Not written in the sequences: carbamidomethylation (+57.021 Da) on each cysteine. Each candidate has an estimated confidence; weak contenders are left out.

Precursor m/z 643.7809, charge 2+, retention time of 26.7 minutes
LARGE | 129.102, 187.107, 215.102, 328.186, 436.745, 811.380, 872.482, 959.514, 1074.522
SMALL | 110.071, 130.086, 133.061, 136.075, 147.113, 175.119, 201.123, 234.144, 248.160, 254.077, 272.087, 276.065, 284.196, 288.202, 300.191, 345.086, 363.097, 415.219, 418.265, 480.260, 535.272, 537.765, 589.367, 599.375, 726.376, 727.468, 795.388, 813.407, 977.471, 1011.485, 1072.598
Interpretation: DCSLP(ox)YATESK - more likely than not, 75% / none of these - less likely, 25%
Matched peaks: 129.102 y1-H2O, 130.086 y1-NH3, 136.075 Y immonium, 147.113 y1, 234.144 y2, 276.065 b2, 345.086 b3-H2O, 363.097 b3, 535.272 y5, 811.380 y7

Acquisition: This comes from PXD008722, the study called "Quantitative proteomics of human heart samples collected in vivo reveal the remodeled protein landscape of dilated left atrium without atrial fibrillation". The sample originates from Homo sapiens. Conditions of this sample: material: right atrium biopsy; clinical group: mitral valve regurgitation; fraction: 4. The digestion used trypsin. Fragmentation: HCD; instrument: Q Exactive.